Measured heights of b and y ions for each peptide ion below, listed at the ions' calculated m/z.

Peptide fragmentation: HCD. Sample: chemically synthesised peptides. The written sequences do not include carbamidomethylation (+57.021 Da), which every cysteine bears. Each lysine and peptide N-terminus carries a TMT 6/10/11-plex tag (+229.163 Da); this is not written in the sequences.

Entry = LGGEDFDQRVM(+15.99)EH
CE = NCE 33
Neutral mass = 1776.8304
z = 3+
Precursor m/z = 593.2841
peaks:
156.077/100 <y1>
285.119/5 <y2>
343.254/9 <b1>
400.276/7 <b2>
408.195/21 <y6(2+)>
432.155/2 <y3>
457.297/6 <b3>
531.223/2 <y4>
539.243/4 <y8(2+)>
586.340/15 <b4>
624.315/16 <b9(2+)>
673.849/7 <b10(2+)>
701.367/46 <b5>
811.888/8 <b12(2+)>
848.435/3 <b6>
963.462/29 <b7>

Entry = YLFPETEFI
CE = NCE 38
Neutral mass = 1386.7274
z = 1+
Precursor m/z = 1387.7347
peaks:
279.170/3 <y2>
393.234/100 <b1>
506.318/80 <b2>
653.386/29 <b3>
879.481/5 <b5>
980.529/2 <b6>
1109.572/1 <b7>

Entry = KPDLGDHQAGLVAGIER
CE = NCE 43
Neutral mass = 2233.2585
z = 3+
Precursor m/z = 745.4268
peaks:
175.119/65 <y1>
294.218/12 <b1(2+)>
304.162/7 <y2>
400.258/74 <b3(2+)>
456.800/4 <b4(2+)>
474.267/13 <y4>
485.310/3 <b5(2+)>
542.824/100 <b6(2+)>
545.304/23 <y5>
587.428/41 <b1>
611.353/19 <b7(2+)>
644.373/18 <y6>
675.383/12 <b8(2+)>
739.412/8 <b10(2+)>
757.457/7 <y7>
799.508/24 <b3>
814.478/26 <y8>
885.515/39 <y9>
1013.574/16 <y10>
1084.640/14 <b6>
1150.633/14 <y11>
1435.765/3 <y14>